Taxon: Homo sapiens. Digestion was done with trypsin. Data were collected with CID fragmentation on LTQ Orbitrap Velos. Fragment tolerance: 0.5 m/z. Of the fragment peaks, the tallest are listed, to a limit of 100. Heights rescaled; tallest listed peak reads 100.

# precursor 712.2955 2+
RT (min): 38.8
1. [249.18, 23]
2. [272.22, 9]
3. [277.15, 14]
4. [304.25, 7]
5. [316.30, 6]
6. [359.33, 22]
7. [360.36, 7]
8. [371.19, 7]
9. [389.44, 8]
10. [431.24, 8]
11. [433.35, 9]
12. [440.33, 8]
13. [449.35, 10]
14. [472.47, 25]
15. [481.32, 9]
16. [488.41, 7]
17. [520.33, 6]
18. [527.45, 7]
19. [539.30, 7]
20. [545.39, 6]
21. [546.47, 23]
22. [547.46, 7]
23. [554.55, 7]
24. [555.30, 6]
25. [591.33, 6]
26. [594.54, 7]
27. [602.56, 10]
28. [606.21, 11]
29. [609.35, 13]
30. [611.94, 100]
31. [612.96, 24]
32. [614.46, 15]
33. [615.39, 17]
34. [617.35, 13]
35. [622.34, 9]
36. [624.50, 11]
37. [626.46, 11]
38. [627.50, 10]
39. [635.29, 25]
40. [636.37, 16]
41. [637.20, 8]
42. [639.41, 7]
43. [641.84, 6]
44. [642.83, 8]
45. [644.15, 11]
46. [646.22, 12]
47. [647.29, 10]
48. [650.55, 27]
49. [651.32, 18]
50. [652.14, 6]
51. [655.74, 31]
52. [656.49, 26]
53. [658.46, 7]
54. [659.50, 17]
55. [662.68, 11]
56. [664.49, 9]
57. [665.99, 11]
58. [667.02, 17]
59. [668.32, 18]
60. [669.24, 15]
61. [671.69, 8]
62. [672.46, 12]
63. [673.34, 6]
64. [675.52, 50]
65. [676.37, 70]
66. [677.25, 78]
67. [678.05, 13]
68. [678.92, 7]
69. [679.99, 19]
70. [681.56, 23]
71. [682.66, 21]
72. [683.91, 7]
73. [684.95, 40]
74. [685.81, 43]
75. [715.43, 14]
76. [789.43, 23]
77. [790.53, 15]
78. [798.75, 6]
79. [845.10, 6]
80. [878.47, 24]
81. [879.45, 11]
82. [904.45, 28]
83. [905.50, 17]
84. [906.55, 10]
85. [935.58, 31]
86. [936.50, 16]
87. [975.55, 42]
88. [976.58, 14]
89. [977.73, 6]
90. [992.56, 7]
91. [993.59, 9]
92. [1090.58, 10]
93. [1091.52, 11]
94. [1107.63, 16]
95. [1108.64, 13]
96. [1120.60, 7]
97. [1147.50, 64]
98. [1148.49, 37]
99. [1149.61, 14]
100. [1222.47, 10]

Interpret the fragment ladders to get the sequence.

Precursor m/z = 712.2955, charge = 2+, neutral mass = 1422.576 Da.

Reading from the C-terminal end, the y series starts at water plus a proton (19.018):
y2 304.25: +285.23 = a gap that could be E + R, or V + W
y3 433.35: +129.10 = E
y4 546.47: +113.12 = L/I
y 789.43: +242.96 = a gap that could be D + K/Q, or E + N, or G + W, or R + S
y 904.45: +115.02 = D
y 975.55: +71.10 = A
y 1090.58: +115.03 = D
y 1147.50: +56.92 = G
End of the y ladder to MH+: 276.08 = a gap that could be E + F, or E + M(+15.99), or L/I + Y

b ladder, starting at 1.007 for a proton, read from the N-terminus:
b2 277.15: +276.14 = a gap that could be E + F, or E + M(+15.99), or L/I + Y
b4 449.35: +172.20 = a gap that could be A + T, or D + G
b5 520.33: +70.98 = A
b6 635.29: +114.96 = D
b 878.47: +243.18 = a gap that could be D + K/Q, or E + N, or G + W, or R + S
b 1120.60: +242.13 = a gap that could be E + L/I, or K/Q + N
Subtract the last b ion from the whole peptide (MH+, less water): 284.97 = a gap that could be E + R, or V + W

These steps get as far as <276.14>GDAD<243.18>LE<285.23>, leaving the gaps open. Leu and Ile weigh the same, so both are written L.

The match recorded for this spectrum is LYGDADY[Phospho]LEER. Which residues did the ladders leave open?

LY weighs 276.147, for the gap of 276.14.
Y[Phospho] weighs 243.030, for the gap of 243.18.
ER weighs 285.144, for the gap of 285.23.
Peptide mass: 1422.570 Da (calculated).

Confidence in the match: near certain
Ions assigned:
ion	m/z
a2	249.18
b2	277.15
y2	304.25
b3-H2O	316.30
b4-H2O	431.24
y3	433.35
b4	449.35
y7(2+)	488.41
b5	520.33
y4	546.47
y4 M+1	547.46
b6-H2O	617.35
b6	635.29
y10(2+)	655.74
y5	789.43
y5 M+1	790.53
b7	878.47
b7 M+1	879.45
y6	904.45
y6 M+1	905.50
y7	975.55
y7 M+1	976.58
y8	1090.58
b9	1120.60
y9	1147.50
y9 M+1	1148.49